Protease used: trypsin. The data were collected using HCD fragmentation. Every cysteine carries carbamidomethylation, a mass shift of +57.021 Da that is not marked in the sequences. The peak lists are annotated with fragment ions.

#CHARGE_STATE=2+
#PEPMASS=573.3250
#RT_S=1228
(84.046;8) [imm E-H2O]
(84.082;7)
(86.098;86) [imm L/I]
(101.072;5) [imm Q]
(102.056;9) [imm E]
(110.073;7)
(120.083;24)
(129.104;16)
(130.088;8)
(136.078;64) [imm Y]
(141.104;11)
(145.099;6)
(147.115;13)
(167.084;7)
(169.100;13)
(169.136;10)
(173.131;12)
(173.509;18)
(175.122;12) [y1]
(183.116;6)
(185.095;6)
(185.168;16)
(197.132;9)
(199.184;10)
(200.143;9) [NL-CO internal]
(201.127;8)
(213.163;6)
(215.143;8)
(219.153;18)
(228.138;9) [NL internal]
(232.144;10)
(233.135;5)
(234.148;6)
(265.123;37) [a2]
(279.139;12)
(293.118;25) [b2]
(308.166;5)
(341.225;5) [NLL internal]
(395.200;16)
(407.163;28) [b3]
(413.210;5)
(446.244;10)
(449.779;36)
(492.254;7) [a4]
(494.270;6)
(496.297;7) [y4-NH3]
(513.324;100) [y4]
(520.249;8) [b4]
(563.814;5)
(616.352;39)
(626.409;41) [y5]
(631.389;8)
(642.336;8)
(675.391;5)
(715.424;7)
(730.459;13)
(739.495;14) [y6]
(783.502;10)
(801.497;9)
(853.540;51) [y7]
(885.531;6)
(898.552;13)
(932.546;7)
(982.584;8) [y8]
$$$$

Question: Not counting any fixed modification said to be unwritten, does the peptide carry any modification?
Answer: No modifications to list.

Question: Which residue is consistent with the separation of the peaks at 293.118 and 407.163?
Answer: They sit 114.045 apart, and that matches asparagine (N) (residue mass 114.043).

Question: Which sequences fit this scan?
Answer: YENLLPQLR (0.99)

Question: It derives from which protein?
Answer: Damage-control phosphatase YMR027W (YMR027W, Q04371), residues 155 to 163.

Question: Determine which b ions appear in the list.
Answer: b2, b3 and b4.